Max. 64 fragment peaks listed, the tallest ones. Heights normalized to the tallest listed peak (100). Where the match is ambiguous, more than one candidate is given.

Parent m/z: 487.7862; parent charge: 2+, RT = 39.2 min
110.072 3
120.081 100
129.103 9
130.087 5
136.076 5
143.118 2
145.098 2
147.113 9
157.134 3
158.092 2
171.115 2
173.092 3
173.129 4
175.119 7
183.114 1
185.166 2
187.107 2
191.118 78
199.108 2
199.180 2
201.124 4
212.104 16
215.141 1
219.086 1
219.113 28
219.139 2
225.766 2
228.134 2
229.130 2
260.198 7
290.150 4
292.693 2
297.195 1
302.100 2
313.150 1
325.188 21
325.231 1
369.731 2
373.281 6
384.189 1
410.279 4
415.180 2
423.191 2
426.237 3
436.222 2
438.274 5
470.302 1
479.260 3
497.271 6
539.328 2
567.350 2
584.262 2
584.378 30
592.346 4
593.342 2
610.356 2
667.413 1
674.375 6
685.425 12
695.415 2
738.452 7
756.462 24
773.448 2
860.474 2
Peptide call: AFATPNLLK
Probability: 0.99
Monoisotopic mass: 973.5597 Da | Matched intensity: 81% | Bond coverage: 6 of 8 | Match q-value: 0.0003 | Order taken from the database: A1-F2, P5-N6
Ions assigned: y1 = 147.113 | y2 = 260.198 | y3 = 373.281 | y5 = 584.378 | y5++ = 292.693 | y6 = 685.425 | y7 = 756.462 | b2 = 219.113 | b3 = 290.150 | y1-H2O = 129.103 | y1-NH3 = 130.087 | y4-NH3 = 470.302 | y5-NH3 = 567.350 | y6-H2O = 667.413 | y7-H2O = 738.452 | y7-H2O++ = 369.731 | a2 = 191.118 | int(AT-CO) = 145.098 | int(TP-CO) = 171.115 | int(AT) = 173.092 | int(TP) = 199.108 | int(PN) = 212.104 | int(NL) = 228.134 | int(TPN) = 313.150 | int(PNL) = 325.188 | int(ATPN) = 384.189 | int(TPNL) = 426.237 | int(PNLL) = 438.274 | immonium F = 120.081

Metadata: The protease used was trypsin. Precursor fragmentation: HCD.